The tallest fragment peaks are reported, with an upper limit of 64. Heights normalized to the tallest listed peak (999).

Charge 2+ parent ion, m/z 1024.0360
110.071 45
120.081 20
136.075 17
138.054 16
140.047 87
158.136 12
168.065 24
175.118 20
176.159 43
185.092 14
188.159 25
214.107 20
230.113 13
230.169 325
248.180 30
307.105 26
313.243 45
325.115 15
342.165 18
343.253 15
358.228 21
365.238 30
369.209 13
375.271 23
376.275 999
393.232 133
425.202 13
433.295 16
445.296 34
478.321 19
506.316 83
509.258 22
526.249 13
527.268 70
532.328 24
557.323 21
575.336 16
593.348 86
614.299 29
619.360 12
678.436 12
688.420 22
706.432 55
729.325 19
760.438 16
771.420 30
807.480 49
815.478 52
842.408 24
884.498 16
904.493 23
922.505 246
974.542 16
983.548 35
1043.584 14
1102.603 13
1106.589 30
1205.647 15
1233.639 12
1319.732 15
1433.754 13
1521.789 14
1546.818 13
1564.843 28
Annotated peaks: [(376.275, "y1 +K[TMT6plex]"), (527.268, "y2 +C[Trioxidation]"), (614.299, "y3 +S"), (729.325, "y4 +D"), (842.408, "y5 +L"), (393.232, "b1 +[TMT6plex]-Y"), (506.316, "b2 +L"), (593.348, "b3 +S"), (706.432, "b4 +L"), (807.480, "b5 +T"), (922.505, "b6 +D"), (1106.589, "b8 +PS"), (1205.647, "b9 +V"), (509.258, "y2-H2O"), (575.336, "b3-H2O"), (688.420, "b4-H2O"), (904.493, "b6-H2O"), (365.238, "a1"), (478.321, "a2"), (678.436, "a4"), (185.092, "int(PS)"), (136.075, "imm Y"), (230.169, "whole tag")]
Suggested sequence: [TMT6plex]-YLSLTDPSVLDSC[Trioxidation]K[TMT6plex] [0.90]
Mods: a TMT 6/10/11-plex tag on the N-terminus, trioxidation on C13 and a TMT 6/10/11-plex tag on K14
Molecular formula: C83[13C]8H149N17[15N]2O31S
Calculated monoisotopic mass: 2046.0597 Da
Mass error: -1.1 ppm
Share of listed intensity explained: 71%
Neutral mass: 2046.057 Da
Order taken from the database: P7-S8

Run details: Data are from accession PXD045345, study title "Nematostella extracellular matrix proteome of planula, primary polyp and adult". Taxonomy: Nematostella vectensis. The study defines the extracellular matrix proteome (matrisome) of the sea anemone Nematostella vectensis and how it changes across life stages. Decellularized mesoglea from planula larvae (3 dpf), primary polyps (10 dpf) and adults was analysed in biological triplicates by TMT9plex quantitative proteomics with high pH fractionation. Sample details: material: decellularized mesoglea (extracellular matrix). The protease used was trypsin. Instrument: Q Exactive.